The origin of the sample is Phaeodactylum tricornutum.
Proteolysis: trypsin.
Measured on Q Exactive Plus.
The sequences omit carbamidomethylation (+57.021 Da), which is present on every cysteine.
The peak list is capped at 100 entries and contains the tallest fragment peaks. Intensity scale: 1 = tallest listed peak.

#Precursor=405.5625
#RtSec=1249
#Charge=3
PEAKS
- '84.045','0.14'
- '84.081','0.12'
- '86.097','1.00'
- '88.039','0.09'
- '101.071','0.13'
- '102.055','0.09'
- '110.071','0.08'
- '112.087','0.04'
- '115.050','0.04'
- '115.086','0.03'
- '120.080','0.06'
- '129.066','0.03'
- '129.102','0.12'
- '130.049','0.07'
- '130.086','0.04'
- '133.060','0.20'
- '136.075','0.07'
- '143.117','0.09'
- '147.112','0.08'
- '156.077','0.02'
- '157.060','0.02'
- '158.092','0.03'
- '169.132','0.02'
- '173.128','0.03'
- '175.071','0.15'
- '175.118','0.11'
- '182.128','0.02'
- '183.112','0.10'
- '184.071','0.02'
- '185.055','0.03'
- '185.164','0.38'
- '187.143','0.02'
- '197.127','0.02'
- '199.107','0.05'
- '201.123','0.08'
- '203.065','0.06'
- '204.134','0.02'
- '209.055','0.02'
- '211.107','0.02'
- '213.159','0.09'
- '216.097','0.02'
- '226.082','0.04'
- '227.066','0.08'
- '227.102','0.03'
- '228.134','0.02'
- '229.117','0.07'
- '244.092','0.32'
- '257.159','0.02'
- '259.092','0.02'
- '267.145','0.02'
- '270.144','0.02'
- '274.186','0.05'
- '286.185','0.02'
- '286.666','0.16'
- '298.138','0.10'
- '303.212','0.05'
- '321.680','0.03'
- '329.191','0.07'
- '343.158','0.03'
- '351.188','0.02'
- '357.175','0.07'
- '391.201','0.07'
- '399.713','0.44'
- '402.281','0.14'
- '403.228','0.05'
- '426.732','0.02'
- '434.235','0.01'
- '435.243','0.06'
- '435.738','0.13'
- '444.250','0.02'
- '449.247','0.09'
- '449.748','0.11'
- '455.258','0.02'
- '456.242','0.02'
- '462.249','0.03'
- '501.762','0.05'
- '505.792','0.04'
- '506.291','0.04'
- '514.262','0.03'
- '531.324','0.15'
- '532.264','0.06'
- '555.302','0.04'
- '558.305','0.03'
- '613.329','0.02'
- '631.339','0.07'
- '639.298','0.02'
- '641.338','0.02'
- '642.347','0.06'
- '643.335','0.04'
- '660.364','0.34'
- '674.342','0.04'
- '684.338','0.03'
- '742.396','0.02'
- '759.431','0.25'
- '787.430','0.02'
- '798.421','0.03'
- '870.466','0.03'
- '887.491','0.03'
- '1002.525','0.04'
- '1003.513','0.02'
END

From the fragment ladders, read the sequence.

Precursor record: m/z 405.5625 | charge 3+ | neutral mass 1213.666 Da.

Start at 19.018 (water plus a proton) and follow the y series from the C-terminus:
y1 147.112: +128.094 = K
y2 303.212: +156.100 = R
y3 402.281: +99.069 = V
y4 531.324: +129.043 = E
y5 660.364: +129.040 = E
y6 759.431: +99.067 = V
y7 887.491: +128.060 = Q
y8 1002.525: +115.034 = D
From the last y ion up to MH+: 212.15 = a gap that may be L/I + V (this step gives no order)

b ions read from the N-terminal end; the starting point is a proton (1.007):
b2 213.159: +212.152 = a gap that may be L/I + V (this step gives no order)
b4 456.242: +243.083 = a gap that may be D + Q, or E + N, or G + W (this step gives no order)

These steps get as far as {212.152}DQVEEVRK, leaving the gaps open.

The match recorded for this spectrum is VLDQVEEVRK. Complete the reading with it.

VL weighs 212.152, for the gap of 212.152.
Its calculated mass is 1213.667 Da, and the precursor gives 1213.666.

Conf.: very high, 99%
Ions assigned: {"84.045": "imm. E-H2O", "84.081": "imm. K-NH3", "86.097": "imm. L/I", "88.039": "imm. D", "101.071": "imm. Q", "102.055": "imm. E", "112.087": "imm. R-NH3", "129.102": "y_1-H2O", "130.086": "y_1-NH3", "147.112": "y_1", "185.164": "a_2", "213.159": "b_2", "257.159": "y_4-H2O++", "286.185": "y_2-NH3", "303.212": "y_2", "321.680": "y_5-H2O++", "343.158": "int. DQV", "357.175": "int. LDQ", "402.281": "y_3", "435.243": "y_7-H2O++", "435.738": "y_7-NH3++", "444.250": "y_7++", "456.242": "b_4", "501.762": "y_8++", "514.262": "int. EEVR", "531.324": "y_4", "558.305": "y_9++", "642.347": "y_5-H2O", "643.335": "y_5-NH3", "660.364": "y_5", "759.431": "y_6", "870.466": "y_7-NH3", "887.491": "y_7", "1002.525": "y_8"}